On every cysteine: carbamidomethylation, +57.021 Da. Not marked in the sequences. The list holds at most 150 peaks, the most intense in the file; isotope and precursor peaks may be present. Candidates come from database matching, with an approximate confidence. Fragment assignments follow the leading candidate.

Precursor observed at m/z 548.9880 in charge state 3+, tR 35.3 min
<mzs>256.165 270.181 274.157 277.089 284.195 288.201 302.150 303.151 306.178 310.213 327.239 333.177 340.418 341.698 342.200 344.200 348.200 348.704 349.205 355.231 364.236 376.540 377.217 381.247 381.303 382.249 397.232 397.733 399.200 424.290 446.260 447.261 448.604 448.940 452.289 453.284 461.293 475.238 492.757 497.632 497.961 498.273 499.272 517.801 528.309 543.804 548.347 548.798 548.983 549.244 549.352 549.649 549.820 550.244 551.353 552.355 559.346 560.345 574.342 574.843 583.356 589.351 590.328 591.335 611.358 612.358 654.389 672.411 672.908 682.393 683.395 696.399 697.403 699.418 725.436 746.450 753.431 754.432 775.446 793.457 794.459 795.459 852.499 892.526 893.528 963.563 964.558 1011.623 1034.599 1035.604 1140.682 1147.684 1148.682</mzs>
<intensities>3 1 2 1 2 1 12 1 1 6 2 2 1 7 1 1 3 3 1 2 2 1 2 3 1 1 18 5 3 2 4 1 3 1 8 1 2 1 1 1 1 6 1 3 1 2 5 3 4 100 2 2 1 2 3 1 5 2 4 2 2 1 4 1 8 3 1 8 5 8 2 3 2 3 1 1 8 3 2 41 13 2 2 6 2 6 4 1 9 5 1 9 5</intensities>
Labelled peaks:
333.177 → y3
446.260 → y4
559.346 → y5
696.399 → y6
348.704 → y6^2
793.457 → y7
397.232 → y7^2
892.526 → y8
963.563 → y9
1034.599 → y10
517.801 → y10^2
1147.684 → y11
574.342 → y11^2
672.411 → y13^2
448.604 → y13^3
497.632 → y14^3
302.150 → b3
399.200 → b4
498.273 → b5
611.358 → b6
682.393 → b7
753.431 → b8
852.499 → b9
543.804 → b11^2
775.446 → y7-H2O
274.157 → a3
583.356 → a6
725.436 → a8
256.165 → int. LAA
284.195 → int. VLA
310.213 → int. PVL
344.200 → int. FPV
348.200 → int. PHI
364.236 → int. HII
381.247 → int. PVLA
452.289 → int. PVLAA
551.353 → int. PVLAAV
590.328 → int. PHIIE
303.151 → b3+i
349.205 → y6^2+i
382.249 → int. PVLA+i
397.733 → y7^2+i
447.261 → y4+i
448.940 → y13^3+i
497.961 → y14^3+i
499.272 → b5+i
552.355 → int. PVLAAV+i
560.345 → y5+i
574.843 → y11^2+i
591.335 → int. PHIIE+i
612.358 → b6+i
672.908 → y13^2+i
683.395 → b7+i
697.403 → y6+i
754.432 → b8+i
794.459 → y7+i
795.459 → y7+2i
893.528 → y8+i
964.558 → y9+i
1035.604 → y10+i
1148.682 → y11+i
Best hit: PGFPVLAAVPHIIEGK, 0.99
Molecular formula: C79H125N19O19
Cleavages seen: 12 of 15
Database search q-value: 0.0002
From protein: NADH-quinone oxidoreductase subunit D (nuoD, Q1D8S7)
Organism: Myxococcus xanthus
Termini: one end was not made by the enzyme
Order taken from the database: P1-G2, E14-K16

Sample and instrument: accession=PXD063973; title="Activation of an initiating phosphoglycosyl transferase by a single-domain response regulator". The analysed material came from Myxococcus xanthus DK 1622. Recorded for this sample: strain: DK1622 background; material: cells. Digestion: trypsin. Fragment spectra were generated by HCD and measured on Orbitrap Exploris 480.